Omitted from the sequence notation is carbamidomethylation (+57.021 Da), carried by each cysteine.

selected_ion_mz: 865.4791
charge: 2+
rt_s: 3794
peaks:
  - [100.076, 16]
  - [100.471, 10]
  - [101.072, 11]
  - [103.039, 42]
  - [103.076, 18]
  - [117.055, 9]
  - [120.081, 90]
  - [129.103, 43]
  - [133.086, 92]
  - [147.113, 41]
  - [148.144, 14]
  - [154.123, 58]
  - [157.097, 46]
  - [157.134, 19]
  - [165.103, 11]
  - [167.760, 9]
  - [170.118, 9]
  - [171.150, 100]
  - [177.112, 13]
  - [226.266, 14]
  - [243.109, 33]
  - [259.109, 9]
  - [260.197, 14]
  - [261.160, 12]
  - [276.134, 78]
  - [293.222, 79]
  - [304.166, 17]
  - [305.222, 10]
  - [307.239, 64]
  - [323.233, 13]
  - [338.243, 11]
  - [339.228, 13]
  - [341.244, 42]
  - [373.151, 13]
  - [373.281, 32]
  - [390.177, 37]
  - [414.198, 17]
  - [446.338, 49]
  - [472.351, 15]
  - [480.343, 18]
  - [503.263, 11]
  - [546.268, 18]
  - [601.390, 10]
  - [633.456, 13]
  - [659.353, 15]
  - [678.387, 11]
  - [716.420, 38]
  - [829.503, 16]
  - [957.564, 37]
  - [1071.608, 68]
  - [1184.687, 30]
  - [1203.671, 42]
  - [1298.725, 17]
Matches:
- (carb)-IFQNLNGALDEVILK (high)
Molecular formula: C78H128N20O24; Calculated monoisotopic mass: 1728.9410 Da; Precursor error: +1.5 ppm; Matched intensity: 41%; Backbone bonds with an ion: 13 of 14; Organism: Mus musculus; Measured neutral mass: 1728.944 Da
Fragment ions: 120.081 F immonium; 1071.608 y10; 157.097 b1; 129.103 a1; 147.113 y1; 716.420 y6; 957.564 y9; 390.177 internal-FQN; 243.109 internal-NGA; 373.281 y3; 1184.687 y11; 546.268 b4; 304.166 b2; 1298.725 y12; 829.503 y7; 472.351 y4; 659.353 b5; 260.197 y2; 503.263 internal-FQNL; 101.072 Q immonium; 601.390 y5

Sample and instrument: The sample originates from Mus musculus. Sample details: strain: NIH3T3; material: cell lysate; extract: biotinylated 20(S)-hydroxycholesterol probe pulldown. Cleaved with trypsin. How were the ions fragmented? By HCD.